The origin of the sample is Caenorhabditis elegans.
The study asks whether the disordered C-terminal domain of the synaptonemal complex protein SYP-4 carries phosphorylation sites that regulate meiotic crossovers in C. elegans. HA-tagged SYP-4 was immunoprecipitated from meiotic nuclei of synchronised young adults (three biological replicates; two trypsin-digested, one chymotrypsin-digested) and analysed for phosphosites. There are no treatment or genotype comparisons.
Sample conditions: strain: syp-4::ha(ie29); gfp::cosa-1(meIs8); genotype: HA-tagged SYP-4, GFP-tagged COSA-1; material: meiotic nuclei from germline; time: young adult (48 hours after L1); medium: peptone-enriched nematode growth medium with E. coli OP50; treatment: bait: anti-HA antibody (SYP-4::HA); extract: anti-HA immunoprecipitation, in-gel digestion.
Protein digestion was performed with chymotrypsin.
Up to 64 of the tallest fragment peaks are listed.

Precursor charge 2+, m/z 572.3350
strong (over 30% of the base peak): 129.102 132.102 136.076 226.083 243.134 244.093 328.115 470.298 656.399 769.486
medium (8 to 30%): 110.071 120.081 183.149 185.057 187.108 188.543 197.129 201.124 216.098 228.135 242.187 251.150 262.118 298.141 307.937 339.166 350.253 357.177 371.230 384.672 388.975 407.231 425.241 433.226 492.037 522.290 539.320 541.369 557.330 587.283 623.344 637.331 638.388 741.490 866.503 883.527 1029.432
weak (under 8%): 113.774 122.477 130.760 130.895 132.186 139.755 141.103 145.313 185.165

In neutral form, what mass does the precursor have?
The expression (m/z − 1.00728) × 2 evaluates to 1142.655 Da.

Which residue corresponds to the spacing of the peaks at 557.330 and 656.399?
The observed gap, 99.069, agrees with the residue mass of valine (V), 99.068.

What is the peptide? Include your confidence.
KLEVSVLNEL - near certain

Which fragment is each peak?
132.102	y1
242.187	b2
243.134	y2-H2O
357.177	y3-H2O
371.230	b3
470.298	b4
539.320	b5-H2O
557.330	b5
638.388	b6-H2O
656.399	b6
741.490	a7
769.486	b7
866.503	b8-NH3
883.527	b8